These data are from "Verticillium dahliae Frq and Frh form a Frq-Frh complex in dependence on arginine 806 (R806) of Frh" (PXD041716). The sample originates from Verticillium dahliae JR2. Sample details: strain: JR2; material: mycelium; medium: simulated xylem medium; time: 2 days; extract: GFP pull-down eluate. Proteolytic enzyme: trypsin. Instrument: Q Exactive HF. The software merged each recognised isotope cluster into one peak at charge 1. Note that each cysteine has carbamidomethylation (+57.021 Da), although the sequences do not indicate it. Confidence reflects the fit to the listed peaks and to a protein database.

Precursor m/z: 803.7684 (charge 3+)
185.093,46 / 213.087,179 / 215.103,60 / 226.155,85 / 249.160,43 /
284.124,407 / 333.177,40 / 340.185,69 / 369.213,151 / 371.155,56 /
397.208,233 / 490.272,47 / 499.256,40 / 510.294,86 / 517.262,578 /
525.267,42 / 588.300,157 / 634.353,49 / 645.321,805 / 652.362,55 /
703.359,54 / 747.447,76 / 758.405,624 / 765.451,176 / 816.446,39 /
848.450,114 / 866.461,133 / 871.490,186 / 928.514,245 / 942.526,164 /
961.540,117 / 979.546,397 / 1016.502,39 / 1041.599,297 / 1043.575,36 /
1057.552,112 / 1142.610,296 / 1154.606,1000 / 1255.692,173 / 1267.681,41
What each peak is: {"333.18": "y3+", "517.26": "y5+", "588.30": "y6+", "645.32": "y7+", "758.41": "y8+", "871.49": "y9+", "942.53": "y10+", "1057.55": "y11+", "1154.61": "y12+", "1267.68": "y13+", "634.35": "y13++", "215.10": "b2+", "866.46": "b8+", "979.55": "b9+", "490.27": "b9++", "1142.61": "b10+", "1255.69": "b11+", "499.26": "y5-H2O+", "848.45": "b8-H2O+", "961.54": "b9-H2O+", "185.09": "internal PS", "213.09": "internal DP", "226.16": "internal PK", "284.12": "internal PDA", "340.19": "internal PEL", "371.16": "internal PSGE", "397.21": "internal LPDA", "510.29": "internal PDAII", "652.36": "internal PKPELS"}
Possible peptides:
  VDPKPELSIYLPDAIIGAPSGEK 0.99
Precursor error: -0.2 ppm
Protein match: PH domain-containing protein (BJF96_g2798, A0A2J8E8X4)
Location: 345-367